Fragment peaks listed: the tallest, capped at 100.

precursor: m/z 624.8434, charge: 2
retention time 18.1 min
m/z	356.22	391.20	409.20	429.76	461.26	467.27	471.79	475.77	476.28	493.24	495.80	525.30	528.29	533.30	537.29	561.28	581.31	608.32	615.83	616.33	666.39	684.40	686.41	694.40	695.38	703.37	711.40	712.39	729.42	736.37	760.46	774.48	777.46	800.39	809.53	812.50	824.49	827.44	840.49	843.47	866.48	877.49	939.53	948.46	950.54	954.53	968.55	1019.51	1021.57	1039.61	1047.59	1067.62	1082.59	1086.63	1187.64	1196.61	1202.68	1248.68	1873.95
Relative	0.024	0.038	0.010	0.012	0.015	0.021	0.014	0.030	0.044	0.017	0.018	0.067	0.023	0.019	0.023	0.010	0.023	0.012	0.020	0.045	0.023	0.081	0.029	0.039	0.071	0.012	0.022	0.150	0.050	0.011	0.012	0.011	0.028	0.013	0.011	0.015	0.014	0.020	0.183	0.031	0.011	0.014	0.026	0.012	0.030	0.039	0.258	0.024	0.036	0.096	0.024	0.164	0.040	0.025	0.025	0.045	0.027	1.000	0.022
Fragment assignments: {"409.20": "y3 +QVY", "537.29": "y4 +K", "495.80": "y8 2+", "528.29": "b4", "712.39": "b6 +AI", "840.49": "b7 +K", "968.55": "b8 +Q", "1067.62": "b9 +V", "391.20": "y3-H2O", "581.31": "b5-H2O", "694.40": "b6-H2O", "695.38": "b6-NH3", "950.54": "b8-H2O", "475.77": "b8-H2O 2+", "476.28": "b8-NH3 2+", "525.30": "b9-H2O 2+", "684.40": "a6", "812.50": "a7", "1039.61": "a9", "615.83": "precursor-H2O 2+", "616.33": "precursor-NH3 2+", "1248.68": "precursor", "356.22": "internal KQV"}
Sequence: EELRAIKQVY
Conf.: confident
Monoisotopic mass: 1247.6874 Da
Precursor mass error: -12.1 ppm
Neutral mass: 1247.672 Da

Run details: Source species: Homo sapiens. Recorded for this sample: material: pleural effusion cells; clinical group: epithelioid malignant pleural mesothelioma; extract: HLA class I peptides (W6/32 immunoprecipitation). Enzyme field: none; sample not digested. Instrument | Bruker Daltonics timsTOF series.